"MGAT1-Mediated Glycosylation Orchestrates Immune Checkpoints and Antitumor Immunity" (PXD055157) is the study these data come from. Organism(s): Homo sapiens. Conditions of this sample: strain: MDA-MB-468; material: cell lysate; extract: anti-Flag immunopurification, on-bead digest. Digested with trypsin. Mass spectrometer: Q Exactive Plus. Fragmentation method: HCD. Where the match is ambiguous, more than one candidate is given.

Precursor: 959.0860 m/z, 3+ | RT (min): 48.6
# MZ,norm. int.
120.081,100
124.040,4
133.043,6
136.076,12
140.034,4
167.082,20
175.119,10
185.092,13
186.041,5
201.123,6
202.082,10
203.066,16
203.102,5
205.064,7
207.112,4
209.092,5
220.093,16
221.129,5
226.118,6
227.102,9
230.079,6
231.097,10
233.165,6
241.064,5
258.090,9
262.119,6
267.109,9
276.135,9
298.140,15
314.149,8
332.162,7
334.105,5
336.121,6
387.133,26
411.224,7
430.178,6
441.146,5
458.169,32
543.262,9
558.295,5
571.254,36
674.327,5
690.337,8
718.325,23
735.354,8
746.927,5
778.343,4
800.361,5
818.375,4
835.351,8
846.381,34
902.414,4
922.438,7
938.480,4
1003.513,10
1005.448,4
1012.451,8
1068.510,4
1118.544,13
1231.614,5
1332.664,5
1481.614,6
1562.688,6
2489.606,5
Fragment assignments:
220.093 y2
835.351 y7
258.090 b2
387.133 b3
458.169 b4
571.254 b5
718.325 b6
846.381 b7
202.082 y2-H2O
203.066 y2-NH3
1012.451 b9-H2O
133.043 a1
430.178 a4
543.262 a5
167.082 internal-PS-H2O
185.092 internal-PS
203.102 internal-TT
205.064 internal-GM[Oxidation]
209.092 internal-PE-H2O
226.118 internal-QP
227.102 internal-PE
231.097 internal-ET
262.119 internal-FN
267.109 internal-HE
276.135 internal-FQ
298.140 internal-PEA
314.149 internal-PSF-H2O
332.162 internal-PSF
334.105 internal-GM[Oxidation]E
411.224 internal-PEAL
558.295 internal-PEALF
120.081 imm F
Ranking:
1. C[Carbamidomethyl]PEALFQPSFLGM[Oxidation]ESC[Carbamidomethyl]GIHETTFNS [90%]
Matched intensity: 72%
Cleavages seen: 8 of 24
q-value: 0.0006
Neutral mass: 2874.236 Da
Termini: one end was not made by the enzyme
Order not shown by the fragments: C1-P2, P8-I18, H19-F23, N24-S25